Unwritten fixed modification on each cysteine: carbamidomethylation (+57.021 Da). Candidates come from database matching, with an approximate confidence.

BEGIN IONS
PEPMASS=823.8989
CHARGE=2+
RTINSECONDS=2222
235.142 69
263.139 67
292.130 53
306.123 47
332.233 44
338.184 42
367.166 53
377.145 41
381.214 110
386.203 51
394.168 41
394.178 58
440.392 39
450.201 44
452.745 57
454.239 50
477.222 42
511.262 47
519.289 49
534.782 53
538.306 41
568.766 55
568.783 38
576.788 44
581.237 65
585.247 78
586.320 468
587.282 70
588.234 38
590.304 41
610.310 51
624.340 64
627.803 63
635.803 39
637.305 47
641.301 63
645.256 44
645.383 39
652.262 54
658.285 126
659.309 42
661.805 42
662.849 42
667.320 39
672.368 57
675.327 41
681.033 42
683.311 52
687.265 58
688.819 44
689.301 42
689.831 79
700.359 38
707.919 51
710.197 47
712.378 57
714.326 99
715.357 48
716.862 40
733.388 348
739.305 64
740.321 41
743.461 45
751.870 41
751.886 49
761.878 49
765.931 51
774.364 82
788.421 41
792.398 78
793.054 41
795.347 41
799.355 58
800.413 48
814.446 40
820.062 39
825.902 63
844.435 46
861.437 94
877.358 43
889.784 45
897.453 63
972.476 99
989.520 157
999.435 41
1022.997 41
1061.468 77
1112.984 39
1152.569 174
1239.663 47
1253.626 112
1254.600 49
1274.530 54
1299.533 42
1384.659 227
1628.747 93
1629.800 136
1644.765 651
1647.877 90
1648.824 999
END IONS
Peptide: VYMTYQQFPQDVK
Probability correct: 99%
Molecular formula: C76H111N17O22S
Precursor error: +1.3 ppm
Explained intensity: 24%
Backbone bonds with an ion: 7 of 12
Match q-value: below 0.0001
Taxon: Chryseobacterium nematophagum
Observed mass: 1645.783 Da
Identified fragments:
ion	m/z
y5	586.320
y6	733.388
y9	1152.569
y9^2	576.788
y10	1253.626
y11	1384.659
y12^2	774.364
b2	263.139
b3	394.178
b5	658.285
b8	1061.468
y8-NH3	972.476
b4-H2O	477.222
a2	235.142

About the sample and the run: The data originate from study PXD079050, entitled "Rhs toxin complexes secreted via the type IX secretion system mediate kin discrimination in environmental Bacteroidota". This sample is of Chryseobacterium nematophagum origin. Conditions of this sample: material: culture supernatant (secreted proteins); time: overnight culture; extract: TCA precipitation. Protein digestion was performed with trypsin. MS/MS acquired on timsTOF HT.